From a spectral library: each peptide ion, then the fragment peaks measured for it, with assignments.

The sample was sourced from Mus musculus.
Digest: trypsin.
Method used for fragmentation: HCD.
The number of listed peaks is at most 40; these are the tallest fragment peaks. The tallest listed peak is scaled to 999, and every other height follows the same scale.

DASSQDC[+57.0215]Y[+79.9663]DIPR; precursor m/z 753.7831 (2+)
101.071   128 Imm-Q
102.055   155
105.066   180
108.287   82
108.662   91
110.072   82
110.096   83
111.056   84
112.087   292 Imm-R-NH3
116.071   99
129.066   166
129.103   144
141.066   151
147.076   175
157.061   140
158.092   103 y1-NH3
159.076   585 a2
167.093   463
175.119   688 y1
183.150   85
187.071   433 b2
216.042   155 Imm-Y(ph)
216.098   148 int SQ
255.145   227 y2-NH3
256.093   212 b3-H2O
272.172   999 y2
274.103   93 b3
327.328   88
385.255   293 y3
402.449   88
418.179   208
418.199   96
440.715   83
519.095   99 int DC[+57.0215]Y[+79.9663]
743.313   121 y5
1018.368   174 y7
1170.314   100
1282.428   90
1306.624   82
1497.967   87
Estimated probability: 99%

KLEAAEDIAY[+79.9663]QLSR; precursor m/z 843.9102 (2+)
101.108   98 a1
120.081   125
129.099   65
129.102   999
130.086   53
136.076   115 Imm-Y
155.118   112
158.092   60 y1-NH3
175.119   208 y1
195.113   86
197.165   160
201.087   82 int EA
213.123   56
214.191   50 a2
215.139   61 int LE-CO
215.848   275
216.042   49 Imm-Y(ph)
224.176   129 b2-H2O
242.186   95 b2
243.134   57 int LE
262.151   151 y2
314.170   86 int LEA
316.114   65 int AED
353.218   85 b3-H2O
371.228   73 b3
375.235   55 y3
417.850   90
503.294   57 y4
737.393   50
746.321   80 y5
817.358   149 y6
930.444   238 y7
1045.468   118 y8
1156.503   66 y9-H2O
1165.583   85
1174.519   48 y9
1245.549   97 y10
1316.583   105 y11
1347.648   73
1427.625   90 y12-H2O
Estimated probability: 99%

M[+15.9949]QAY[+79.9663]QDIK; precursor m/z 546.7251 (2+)
101.071   278 Imm-Q
102.055   59
107.050   113
110.072   192
119.050   77
129.102   999 y1-H2O
130.086   541 y1-NH3
136.076   671 Imm-Y
141.102   84
147.113   752 y1
148.076   359
155.082   58
165.069   407
175.119   77
193.061   125
193.097   565
195.077   98
212.103   88 b2-CH4SO
216.042   615 Imm-Y(ph)
216.134   60
216.256   58
221.056   112
230.081   257
234.145   120
238.082   142
259.075   83 b2-NH3
260.197   410 y2
276.101   96 b2
276.134   60
283.140   59 b3-CH4SO
292.166   62
305.182   127
315.074   152
372.096   120
375.224   71 y3
426.106   61
443.133   76 int QAY[+79.9663]
470.096   70
558.160   113 int AY[+79.9663]QD
746.312   107 y5
Estimated probability: 99%

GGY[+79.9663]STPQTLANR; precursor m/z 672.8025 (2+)
101.072   32 Imm-Q
110.072   67
112.087   46 Imm-R-NH3
114.073   28
115.087   35
116.071   42
120.081   31
122.763   27
129.103   50
130.141   65
136.076   68 Imm-Y
145.097   27
153.066   32
170.026   28
171.077   56
175.119   175 y1
216.042   999 Imm-Y(ph)
226.119   83 int PQ
272.135   46 y2-NH3
273.064   57
289.162   47 y2
309.155   43 int TPQ-H2O
327.166   51 int TPQ
343.173   34 y3-NH3
358.080   273 b3
360.199   79 y3
370.080   49
396.225   33
417.843   54
427.101   57 b4-H2O
473.282   37 y4
493.281   26
574.331   95 y5
702.388   40 y6
710.776   26
781.433   38 y7-H2O
782.412   37 y7-NH3
799.443   487 y7
951.499   49
987.521   70 y9
Estimated probability: 99%